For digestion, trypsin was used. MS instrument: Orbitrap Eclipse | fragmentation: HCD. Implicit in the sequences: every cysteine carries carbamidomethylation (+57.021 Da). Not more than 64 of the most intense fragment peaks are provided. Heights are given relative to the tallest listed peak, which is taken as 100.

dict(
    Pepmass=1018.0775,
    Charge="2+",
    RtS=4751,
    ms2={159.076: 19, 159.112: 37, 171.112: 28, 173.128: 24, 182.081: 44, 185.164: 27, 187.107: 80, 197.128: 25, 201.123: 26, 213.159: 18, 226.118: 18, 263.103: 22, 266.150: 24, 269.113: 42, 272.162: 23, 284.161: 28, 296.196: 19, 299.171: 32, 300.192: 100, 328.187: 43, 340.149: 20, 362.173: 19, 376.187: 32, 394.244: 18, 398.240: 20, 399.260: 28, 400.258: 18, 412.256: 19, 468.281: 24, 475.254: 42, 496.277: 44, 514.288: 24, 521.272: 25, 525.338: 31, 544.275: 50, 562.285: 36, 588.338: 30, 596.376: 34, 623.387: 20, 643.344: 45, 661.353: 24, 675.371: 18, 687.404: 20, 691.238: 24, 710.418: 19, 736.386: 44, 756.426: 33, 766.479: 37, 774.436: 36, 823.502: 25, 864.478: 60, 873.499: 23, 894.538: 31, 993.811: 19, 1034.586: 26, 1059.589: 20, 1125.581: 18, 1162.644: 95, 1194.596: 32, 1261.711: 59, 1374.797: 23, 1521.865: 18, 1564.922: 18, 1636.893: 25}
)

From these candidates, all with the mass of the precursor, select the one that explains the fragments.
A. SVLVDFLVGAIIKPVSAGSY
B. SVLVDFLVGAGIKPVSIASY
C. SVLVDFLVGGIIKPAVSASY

Answer: B
b and y ions matched: 15 for A, 18 for B and 15 for C.

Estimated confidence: 99%
Marked peaks: int. AS 159.076; a2 159.112; int. GI 171.112; int. SI-CO 173.128; y1 182.081; int. VL-CO 185.164; b2 187.107; int. PV 197.128; int. SI 201.123; int. VL 213.159; int. DF 263.103; int. PVS-H2O 266.150; y2 269.113; int. SIA 272.162; int. PVS 284.161; int. GAGI 299.171; b3 300.192; int. LVD 328.187; y3 340.149; int. VDF 362.173; int. DFL 376.187; b4 399.260; int. KPVS 412.256; int. PVSIA 468.281; int. LVDF 475.254; b5-H2O 496.277; b5 514.288; b6-H2O 643.344; b6 661.353; y7 736.386; b7-H2O 756.426; b7 774.436; y8 864.478; b8 873.499; y10 1034.586; y12 1162.644; y13 1261.711; y14 1374.797; y15 1521.865; y16 1636.893